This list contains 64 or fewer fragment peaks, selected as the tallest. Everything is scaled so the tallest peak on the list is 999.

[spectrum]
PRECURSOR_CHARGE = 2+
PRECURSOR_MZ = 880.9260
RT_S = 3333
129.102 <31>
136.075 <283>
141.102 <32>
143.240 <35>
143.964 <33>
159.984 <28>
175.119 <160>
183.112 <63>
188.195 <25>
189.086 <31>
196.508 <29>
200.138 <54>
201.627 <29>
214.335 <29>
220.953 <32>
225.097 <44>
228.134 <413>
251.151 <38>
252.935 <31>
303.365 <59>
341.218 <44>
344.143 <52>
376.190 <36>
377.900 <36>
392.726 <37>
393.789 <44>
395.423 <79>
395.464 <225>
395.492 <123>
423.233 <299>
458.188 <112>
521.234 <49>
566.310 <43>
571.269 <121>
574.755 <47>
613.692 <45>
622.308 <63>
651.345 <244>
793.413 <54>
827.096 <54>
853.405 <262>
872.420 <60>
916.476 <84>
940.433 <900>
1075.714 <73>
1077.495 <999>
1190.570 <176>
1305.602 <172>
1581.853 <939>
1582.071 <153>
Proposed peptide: INLDDIHSSDIDFTR
Match confidence: 99%
Molecular formula: C75H117N21O28; Mass error: -0.1 ppm; Backbone bonds with an ion: 10 of 14; Protein match: Uncharacterized protein (A0A5K4FAK2); Protein positions: 64-78; Protein's organism: Schistosoma mansoni; Observed mass: 1759.837 Da; Residues the ladder does not order: I1-N2, S9-D10, I11-D12, F13-T14
Peak assignments: y1 (175.119) | a2 (200.138) | int(HS) (225.097) | b2 (228.134) | int(IH) (251.151) | b3 (341.218) | int(LDD) (344.143) | y3 (423.233) | int(NLDD) (458.188) | y4-NH3 (521.234) | b5 (571.269) | y5 (651.345) | y7 (853.405) | y8 (940.433) | y9 (1077.495) | y10 (1190.570) | y11 (1305.602)

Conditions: Sample species: Schistosoma mansoni. Recorded for this sample: material: esophageal fragment of adult worm; time: adult, 45 days after mouse infection. Peptides were generated by digestion with trypsin. Instrument of acquisition: Q Exactive HF.